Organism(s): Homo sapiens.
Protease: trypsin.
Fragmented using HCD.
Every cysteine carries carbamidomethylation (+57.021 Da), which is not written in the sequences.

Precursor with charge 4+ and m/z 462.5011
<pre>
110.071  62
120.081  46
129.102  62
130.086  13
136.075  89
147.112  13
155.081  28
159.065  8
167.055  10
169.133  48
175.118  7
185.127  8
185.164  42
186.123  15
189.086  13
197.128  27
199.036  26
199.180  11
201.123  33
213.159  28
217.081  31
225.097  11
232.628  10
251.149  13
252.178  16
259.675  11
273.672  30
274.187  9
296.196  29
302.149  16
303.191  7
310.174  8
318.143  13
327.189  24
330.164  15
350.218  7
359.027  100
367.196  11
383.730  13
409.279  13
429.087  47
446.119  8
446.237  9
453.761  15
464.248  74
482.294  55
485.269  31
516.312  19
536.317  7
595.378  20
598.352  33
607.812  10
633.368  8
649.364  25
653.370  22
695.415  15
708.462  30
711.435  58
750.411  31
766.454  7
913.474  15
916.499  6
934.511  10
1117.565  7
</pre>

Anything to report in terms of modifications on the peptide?
Nope.

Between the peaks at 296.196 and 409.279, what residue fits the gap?
A residue mass of 113.084, that of leucine or isoleucine (L/I), matches the observed gap of 113.083.

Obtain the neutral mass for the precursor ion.
1845.975 Da, calculated as (m/z − 1.00728) × 4.

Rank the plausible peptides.
PVVIHSPGFYTGKPGYK (99%)

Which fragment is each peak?
ion	m/z
y1 +K	147.112
y2 +Y	310.174
y3 +G	367.196
y4 +P	464.248
y4++	232.628
y6 +GK	649.364
y7 +T	750.411
y8 +Y	913.474
y10 +GF	1117.565
y11++ +P	607.812
b2 +PV	197.128
b3 +V	296.196
b4 +I	409.279
b5++ +H	273.672
b6 +S	633.368
b9 +PGF	934.511
y1-H2O	129.102
y1-NH3	130.086
y4-H2O	446.237
b9-H2O	916.499
a2	169.133
internal PGF	302.149
internal PGY	318.143
internal VIH	350.218
Imm-H	110.071
Imm-F	120.081
Imm-Y	136.075